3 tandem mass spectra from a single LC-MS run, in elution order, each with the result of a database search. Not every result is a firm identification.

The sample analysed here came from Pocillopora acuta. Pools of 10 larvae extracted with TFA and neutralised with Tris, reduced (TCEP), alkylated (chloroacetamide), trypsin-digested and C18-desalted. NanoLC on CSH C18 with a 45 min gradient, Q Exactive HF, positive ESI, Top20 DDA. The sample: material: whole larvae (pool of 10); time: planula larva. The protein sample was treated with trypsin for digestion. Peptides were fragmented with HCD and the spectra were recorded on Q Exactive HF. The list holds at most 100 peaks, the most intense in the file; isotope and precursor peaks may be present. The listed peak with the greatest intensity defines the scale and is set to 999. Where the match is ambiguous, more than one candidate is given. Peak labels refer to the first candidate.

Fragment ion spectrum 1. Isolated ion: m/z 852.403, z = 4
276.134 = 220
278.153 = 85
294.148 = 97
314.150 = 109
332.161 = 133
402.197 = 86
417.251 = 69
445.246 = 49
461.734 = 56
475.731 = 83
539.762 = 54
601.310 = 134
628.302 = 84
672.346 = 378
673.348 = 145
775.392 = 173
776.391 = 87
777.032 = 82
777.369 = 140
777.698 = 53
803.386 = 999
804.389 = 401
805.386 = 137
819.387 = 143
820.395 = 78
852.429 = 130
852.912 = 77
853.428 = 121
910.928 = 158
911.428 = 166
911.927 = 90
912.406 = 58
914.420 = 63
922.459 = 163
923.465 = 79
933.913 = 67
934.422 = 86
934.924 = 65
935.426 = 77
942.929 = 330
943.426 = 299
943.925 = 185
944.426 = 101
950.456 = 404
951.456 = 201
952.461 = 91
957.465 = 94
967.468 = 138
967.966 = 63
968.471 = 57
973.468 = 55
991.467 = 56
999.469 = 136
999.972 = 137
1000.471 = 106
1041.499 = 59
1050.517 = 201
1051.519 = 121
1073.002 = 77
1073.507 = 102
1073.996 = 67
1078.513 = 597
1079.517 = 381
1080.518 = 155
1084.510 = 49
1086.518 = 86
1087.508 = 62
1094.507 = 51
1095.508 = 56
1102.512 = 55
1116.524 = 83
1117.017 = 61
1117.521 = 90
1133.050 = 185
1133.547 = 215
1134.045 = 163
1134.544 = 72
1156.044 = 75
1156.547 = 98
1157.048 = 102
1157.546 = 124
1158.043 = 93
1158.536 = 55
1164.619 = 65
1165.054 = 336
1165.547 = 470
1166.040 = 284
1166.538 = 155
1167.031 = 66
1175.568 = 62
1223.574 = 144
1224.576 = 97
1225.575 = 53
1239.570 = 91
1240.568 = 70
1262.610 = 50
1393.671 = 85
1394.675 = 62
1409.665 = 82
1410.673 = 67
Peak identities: y2 +MK 278.153, y8 957.465, y9 +E 1086.518, y10 +H 1223.574, y12 +GI 1393.671, y16++ 914.420, y17++ +G 942.929, y18++ +L 999.469, y19++ +F 1073.002, y20++ +S 1116.524, y21++ +P 1165.054, y21+++ 777.032, b5 601.310, b6 +A 672.346, b7 +M 803.386, b7++ 402.197, b8 +F 950.456, b8++ 475.731, b9 +Q 1078.513, b9++ 539.762, b10 +P 1175.568, b11 +S 1262.610, b12 +F 1409.665, b29+++ 1087.508, y17-CH4SO++ 910.928, y17-H2O++ 933.913, y17-NH3++ 934.422, y18-CH4SO++ 967.468, y21-CH4SO++ 1133.050, y21-H2O++ 1156.044, a7 775.392, a8 922.459, a9 1050.517, internal FQ 276.134, internal PSF-H2O 314.150, internal PSF 332.161, internal PSFL 445.246, b6 13C 673.348, a7 13C 776.391, y21+++ 13C 777.369, y21+++ 13C2 777.698, b7 13C 804.389, b7 13C2 805.386, y17-CH4SO++ 13C 911.428, y17-CH4SO++ 13C2 911.927, a8 13C 923.465, y17-NH3++ 13C 934.924, y17-NH3++ 13C2 935.426, y17++ 13C 943.426, y17++ 13C2 943.925, y17++ 13C3 944.426, b8 13C 951.456, b8 13C2 952.461, y18-CH4SO++ 13C 967.966, y18-CH4SO++ 13C2 968.471, y18++ 13C 999.972, y18++ 13C2 1000.471, a9 13C 1051.519, y19++ 13C 1073.507, b9 13C 1079.517, b9 13C2 1080.518, y20++ 13C 1117.017, y20++ 13C2 1117.521, y21-CH4SO++ 13C 1133.547, y21-CH4SO++ 13C2 1134.045, y21-CH4SO++ 13C3 1134.544, y21-H2O++ 13C 1156.547, y21-H2O++ 13C2 1157.048, y21-H2O++ 13C3 1157.546, y21++ 13C 1165.547, y21++ 13C2 1166.040, y21++ 13C3 1166.538, y10 13C 1224.576, y10 13C2 1225.575, y12 13C 1394.675, b12 13C 1410.673
Top candidate: FRAPEAMFQPSFLGM[Oxidation]ESAGIHETTYNSIMK [75%] or none of these [25%]

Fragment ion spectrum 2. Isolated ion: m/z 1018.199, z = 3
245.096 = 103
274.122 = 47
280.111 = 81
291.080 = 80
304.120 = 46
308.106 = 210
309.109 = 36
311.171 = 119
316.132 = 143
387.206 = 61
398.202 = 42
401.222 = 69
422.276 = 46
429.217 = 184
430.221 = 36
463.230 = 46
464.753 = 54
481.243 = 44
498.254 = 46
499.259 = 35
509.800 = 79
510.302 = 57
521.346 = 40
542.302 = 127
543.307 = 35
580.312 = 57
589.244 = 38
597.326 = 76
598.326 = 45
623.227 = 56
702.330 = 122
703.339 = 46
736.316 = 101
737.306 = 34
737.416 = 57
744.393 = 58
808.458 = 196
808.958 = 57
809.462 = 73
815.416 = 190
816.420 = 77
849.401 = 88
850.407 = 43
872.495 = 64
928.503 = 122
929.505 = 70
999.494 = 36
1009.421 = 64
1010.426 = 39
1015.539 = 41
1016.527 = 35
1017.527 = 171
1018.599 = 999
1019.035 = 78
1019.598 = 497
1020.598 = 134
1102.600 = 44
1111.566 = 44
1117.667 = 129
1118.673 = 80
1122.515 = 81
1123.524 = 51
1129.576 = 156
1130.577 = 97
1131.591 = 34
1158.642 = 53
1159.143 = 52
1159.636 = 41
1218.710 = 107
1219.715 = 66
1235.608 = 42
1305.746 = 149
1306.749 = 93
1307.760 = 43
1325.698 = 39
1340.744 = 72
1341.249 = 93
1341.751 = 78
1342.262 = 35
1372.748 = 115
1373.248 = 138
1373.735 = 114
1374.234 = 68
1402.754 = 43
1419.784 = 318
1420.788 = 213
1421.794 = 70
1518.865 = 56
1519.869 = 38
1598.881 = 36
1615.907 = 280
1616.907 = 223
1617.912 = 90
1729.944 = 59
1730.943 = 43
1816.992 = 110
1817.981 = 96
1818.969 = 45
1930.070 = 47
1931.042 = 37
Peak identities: y3 +FKK 422.276, y4 +V 521.346, y6 +SE 737.416, y7 +A 808.458, y9++ +PI 509.800, y10 +V 1117.667, y11 +T 1218.710, y12 +S 1305.746, y13 +N 1419.784, y14 +V 1518.865, y15 +P 1615.907, y16 +N 1729.944, y17 +S 1816.992, y18 +I 1930.070, y21++ +IC[Carbamidomethyl]I 1158.642, y25++ 1372.748, b2 +FC[Carbamidomethyl] 308.106, b5 +PM[Oxidation]A 623.227, b6 +I 736.316, b7 +I 849.401, b8 +C[Carbamidomethyl] 1009.421, b9 +I 1122.515, b10 +I 1235.608, y13-NH3 1402.754, y15-NH3 1598.881, y25-CH4SO++ 1340.744, a2 280.111, internal PM[Oxidation] 245.096, internal IC[Carbamidomethyl] 274.122, internal NPV 311.171, internal PM[Oxidation]A 316.132, internal IIC[Carbamidomethyl] 387.206, internal SNPV 398.202, internal PM[Oxidation]AI 429.217, internal PIASE 498.254, internal PM[Oxidation]AII 542.302, internal PIASEV 597.326, internal PM[Oxidation]AIIC[Carbamidomethyl] 702.330, b2 13C 309.109, internal PM[Oxidation]AI 13C 430.221, y9++ 13C 510.302, internal PM[Oxidation]AII 13C 543.307, internal PIASEV 13C 598.326, internal PM[Oxidation]AIIC[Carbamidomethyl] 13C 703.339, y7 13C 809.462, b7 13C 850.407, b8 13C 1010.426, y10 13C 1118.673, b9 13C 1123.524, y21++ 13C 1159.143, y21++ 13C2 1159.636, y11 13C 1219.715, y12 13C 1306.749, y12 13C2 1307.760, y25-CH4SO++ 13C 1341.249, y25-CH4SO++ 13C2 1341.751, y25-CH4SO++ 13C3 1342.262, y25++ 13C 1373.248, y13 13C 1420.788, y13 13C2 1421.794, y14 13C 1519.869, y15 13C 1616.907, y15 13C2 1617.912, y16 13C 1730.943, y17 13C 1817.981, y17 13C2 1818.969
Top candidate: FC[Carbamidomethyl]PM[Oxidation]AIIC[Carbamidomethyl]IISNPVNSTVPIASEVFKK picked at isotope +1 [90%] or FC[Carbamidomethyl]P[Oxidation]MAIIC[Carbamidomethyl]IISNPVNSTVPIASEVFKK picked at isotope +1 [5%]
Elemental formula: C137H223N33O39S3
Bond coverage: 19 of 26
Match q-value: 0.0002
Order not fixed by the main ion series: F1-C2, P3-A5, P19-I20, S22-E23, F25-K27

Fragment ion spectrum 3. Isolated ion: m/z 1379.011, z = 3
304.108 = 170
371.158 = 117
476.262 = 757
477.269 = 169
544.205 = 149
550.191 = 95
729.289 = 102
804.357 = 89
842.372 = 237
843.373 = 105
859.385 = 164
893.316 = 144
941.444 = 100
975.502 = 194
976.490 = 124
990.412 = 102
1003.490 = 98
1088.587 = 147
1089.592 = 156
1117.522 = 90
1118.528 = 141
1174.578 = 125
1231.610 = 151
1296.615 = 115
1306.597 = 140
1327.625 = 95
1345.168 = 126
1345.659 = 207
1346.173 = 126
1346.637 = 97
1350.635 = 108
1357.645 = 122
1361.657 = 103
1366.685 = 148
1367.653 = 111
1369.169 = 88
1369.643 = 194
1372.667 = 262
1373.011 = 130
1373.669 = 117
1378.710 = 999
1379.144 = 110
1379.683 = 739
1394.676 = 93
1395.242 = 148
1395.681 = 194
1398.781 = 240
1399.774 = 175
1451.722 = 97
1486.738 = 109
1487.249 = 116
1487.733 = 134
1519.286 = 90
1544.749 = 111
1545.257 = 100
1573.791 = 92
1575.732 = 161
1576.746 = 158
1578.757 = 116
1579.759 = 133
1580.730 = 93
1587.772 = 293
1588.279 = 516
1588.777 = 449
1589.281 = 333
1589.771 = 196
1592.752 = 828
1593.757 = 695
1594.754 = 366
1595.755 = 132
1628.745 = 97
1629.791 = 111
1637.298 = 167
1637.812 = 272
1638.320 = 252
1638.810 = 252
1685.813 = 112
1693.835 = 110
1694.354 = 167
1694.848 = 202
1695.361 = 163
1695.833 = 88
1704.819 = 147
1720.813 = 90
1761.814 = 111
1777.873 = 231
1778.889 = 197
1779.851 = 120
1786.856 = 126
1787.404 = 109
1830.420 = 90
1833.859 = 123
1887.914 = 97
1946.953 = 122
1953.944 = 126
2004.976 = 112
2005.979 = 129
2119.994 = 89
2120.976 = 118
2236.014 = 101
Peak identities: y4 476.262, y14 1592.752, y15 +K 1720.813, y16 +G 1777.873, y18 +NL 2004.976, y19 +D 2119.994, y21++ +ID 1174.578, y24++ +VEL 1345.168, y25++ +V 1394.676, y27++ +AL 1486.738, y29++ +SD 1587.772, y30++ +V 1637.298, y31++ +L 1693.835, b8 859.385, y10-NH3 1118.528, y14-NH3 1575.732, y29-H2O++ 1578.757, b5-NH3 544.205, b7-NH3 729.289, b8-NH3 842.372, b9-NH3 941.444, b13-NH3 1327.625, y4 13C 477.269, b8-NH3 13C 843.373, y24++ 13C 1345.659, y27++ 13C 1487.249, y14-NH3 13C 1576.746, y29++ 13C 1588.279, y29++ 13C2 1588.777, y29++ 13C3 1589.281, y14 13C 1593.757, y14 13C2 1594.754, y14 13C3 1595.755, y30++ 13C 1637.812, y30++ 13C2 1638.320, y30++ 13C3 1638.810, y16 13C 1778.889, y18 13C 2005.979
Top candidate: QVMDSGQLVSDALVVELIDDNLGKPEC[Carbamidomethyl]ANGFLLDGFPR picked at isotope +3 [80%] or QVMDSGQ[Deamidated]LVSDALVVELIDDNLGKPEC[Carbamidomethyl]ANGFLLDGFPR picked at isotope +2 [10%]